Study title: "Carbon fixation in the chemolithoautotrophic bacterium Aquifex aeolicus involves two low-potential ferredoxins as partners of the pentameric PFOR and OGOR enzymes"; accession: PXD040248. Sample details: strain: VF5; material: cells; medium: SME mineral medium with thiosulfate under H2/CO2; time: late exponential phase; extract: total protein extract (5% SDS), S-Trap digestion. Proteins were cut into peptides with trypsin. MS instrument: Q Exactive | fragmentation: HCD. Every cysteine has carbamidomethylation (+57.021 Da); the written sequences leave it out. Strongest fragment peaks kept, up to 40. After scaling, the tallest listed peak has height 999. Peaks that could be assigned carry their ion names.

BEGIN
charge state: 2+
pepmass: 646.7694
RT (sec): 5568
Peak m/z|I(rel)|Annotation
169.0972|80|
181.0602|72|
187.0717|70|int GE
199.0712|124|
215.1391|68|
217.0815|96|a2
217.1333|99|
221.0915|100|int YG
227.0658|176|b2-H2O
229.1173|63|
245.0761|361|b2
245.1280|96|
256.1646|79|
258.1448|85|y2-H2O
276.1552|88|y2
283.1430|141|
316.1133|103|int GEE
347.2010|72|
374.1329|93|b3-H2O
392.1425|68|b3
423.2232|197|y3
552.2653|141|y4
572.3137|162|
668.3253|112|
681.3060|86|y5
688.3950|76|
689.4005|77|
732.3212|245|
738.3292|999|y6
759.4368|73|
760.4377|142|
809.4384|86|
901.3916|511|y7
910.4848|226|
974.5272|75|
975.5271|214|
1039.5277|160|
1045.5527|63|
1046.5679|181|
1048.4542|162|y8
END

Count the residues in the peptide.
The peptide has 10 residues.

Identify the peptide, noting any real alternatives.
EDFYGEEFEK
Assignment confidence: 0.99
Runners-up: none

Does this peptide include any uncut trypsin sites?
Zero.

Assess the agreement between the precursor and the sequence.
Error -0.2 ppm vs. calculated m/z 646.7695.

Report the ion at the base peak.
The peak at m/z 738.3292 belongs to y6, i.e. the last 6 residues (GEEFEK), charge 1+.